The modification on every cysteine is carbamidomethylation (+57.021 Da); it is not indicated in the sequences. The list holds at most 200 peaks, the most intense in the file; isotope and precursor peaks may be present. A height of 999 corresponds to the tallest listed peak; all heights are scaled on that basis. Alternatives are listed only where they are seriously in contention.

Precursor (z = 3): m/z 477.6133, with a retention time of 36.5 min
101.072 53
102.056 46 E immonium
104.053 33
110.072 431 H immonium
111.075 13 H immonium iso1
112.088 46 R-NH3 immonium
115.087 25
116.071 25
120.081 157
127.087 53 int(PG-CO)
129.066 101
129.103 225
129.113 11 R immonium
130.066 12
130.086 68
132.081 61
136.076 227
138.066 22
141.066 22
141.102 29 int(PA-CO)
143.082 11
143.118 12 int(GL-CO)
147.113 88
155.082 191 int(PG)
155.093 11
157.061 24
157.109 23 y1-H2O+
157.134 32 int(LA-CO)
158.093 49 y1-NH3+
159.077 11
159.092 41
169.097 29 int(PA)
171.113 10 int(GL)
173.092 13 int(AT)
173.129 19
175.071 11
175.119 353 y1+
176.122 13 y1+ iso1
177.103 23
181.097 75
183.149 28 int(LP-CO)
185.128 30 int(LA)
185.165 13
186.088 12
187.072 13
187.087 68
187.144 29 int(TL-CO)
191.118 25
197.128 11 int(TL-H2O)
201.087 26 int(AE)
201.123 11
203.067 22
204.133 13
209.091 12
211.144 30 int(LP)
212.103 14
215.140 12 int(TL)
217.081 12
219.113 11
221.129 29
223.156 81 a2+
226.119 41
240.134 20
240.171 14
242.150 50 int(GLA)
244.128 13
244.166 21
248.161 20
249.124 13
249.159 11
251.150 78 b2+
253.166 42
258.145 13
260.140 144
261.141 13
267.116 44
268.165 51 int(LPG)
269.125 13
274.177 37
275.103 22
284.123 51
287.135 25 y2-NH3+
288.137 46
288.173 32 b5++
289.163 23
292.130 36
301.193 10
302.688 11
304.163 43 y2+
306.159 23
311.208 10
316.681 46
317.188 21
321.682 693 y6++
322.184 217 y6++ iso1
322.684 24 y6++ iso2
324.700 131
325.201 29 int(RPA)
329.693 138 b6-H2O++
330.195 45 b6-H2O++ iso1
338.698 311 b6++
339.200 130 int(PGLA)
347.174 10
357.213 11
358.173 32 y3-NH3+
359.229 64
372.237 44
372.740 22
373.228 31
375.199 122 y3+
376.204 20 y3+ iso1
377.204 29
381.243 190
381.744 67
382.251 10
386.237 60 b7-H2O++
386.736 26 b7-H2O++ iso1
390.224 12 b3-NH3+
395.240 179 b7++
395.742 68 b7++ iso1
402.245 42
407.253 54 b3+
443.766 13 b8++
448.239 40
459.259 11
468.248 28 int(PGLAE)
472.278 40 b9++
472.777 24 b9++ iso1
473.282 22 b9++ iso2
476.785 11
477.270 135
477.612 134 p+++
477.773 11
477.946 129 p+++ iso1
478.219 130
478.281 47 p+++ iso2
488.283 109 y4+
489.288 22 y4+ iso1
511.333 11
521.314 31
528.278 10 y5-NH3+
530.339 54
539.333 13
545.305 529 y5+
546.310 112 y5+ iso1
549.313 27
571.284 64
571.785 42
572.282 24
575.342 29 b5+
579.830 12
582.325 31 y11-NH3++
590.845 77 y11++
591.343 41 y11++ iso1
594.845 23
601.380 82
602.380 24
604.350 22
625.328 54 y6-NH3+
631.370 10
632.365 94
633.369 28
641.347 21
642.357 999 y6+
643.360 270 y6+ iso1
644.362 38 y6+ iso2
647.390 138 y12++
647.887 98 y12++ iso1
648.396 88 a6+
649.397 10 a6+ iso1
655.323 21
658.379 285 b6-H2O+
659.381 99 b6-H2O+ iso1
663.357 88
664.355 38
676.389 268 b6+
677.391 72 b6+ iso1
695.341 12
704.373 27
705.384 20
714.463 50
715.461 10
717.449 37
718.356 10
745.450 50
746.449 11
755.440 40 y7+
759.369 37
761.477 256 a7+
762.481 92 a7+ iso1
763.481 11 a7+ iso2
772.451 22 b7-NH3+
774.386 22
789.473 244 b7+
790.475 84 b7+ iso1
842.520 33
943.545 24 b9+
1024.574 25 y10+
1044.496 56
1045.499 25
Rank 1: HLRPATLPGLAER
Posterior probability: 99%
PTMs: none; Calculated monoisotopic mass: 1429.8154 Da; Share of listed intensity explained: 66%; Source protein: Aminotransferase, classes I and II (MXAN_3751, Q1D5Z0); Position in protein: 218-230; Organism: Myxococcus xanthus; Stretches of unproven order: P4-A5

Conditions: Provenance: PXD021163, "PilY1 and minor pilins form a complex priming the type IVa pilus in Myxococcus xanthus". The sample originates from Myxococcus xanthus DK 1622. The sample: strain: DK1622 derivative. For digestion, trypsin was used. Analysis was carried out on Q Exactive.